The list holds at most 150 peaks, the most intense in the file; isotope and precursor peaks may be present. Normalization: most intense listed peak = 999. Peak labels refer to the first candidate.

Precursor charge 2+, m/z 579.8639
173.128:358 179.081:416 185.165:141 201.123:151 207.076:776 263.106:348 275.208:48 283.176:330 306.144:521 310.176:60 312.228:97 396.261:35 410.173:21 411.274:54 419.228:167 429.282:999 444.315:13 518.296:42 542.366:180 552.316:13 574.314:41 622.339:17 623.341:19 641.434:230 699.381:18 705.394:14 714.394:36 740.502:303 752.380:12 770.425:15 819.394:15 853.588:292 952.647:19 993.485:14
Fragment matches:
* 275.208 = y(2) +KK
* 429.282 = y(4) +PG
* 542.366 = y(5) +I
* 641.434 = y(6) +V
* 740.502 = y(7) +V
* 853.588 = y(8) +I
* 952.647 = y(9) +V
* 207.076 = b(1) +(carb)-Y
* 306.144 = b(2) +V
* 419.228 = b(3) +I
* 518.296 = b(4) +V
* 411.274 = y(4)-H2O
* 179.081 = a(1)
* 283.176 = int. PGK
* 312.228 = int. VIV
* 396.261 = int. IPGK
Candidates, best first:
  (carb)-YVIVVIPGKK (probable)
Formula: C56H95N13O13
Monoisotopic mass: 1157.7172 Da
Precursor error: -3.4 ppm
Intensity explained: 78%
Measured neutral mass: 1157.713 Da
Residues the ladder does not order: P7-G8

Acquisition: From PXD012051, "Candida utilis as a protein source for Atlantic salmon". Sample organism: Salmo salar. Sample details: material: blood plasma. Proteins were subjected to digestion with trypsin. The peptides were measured on Q Exactive.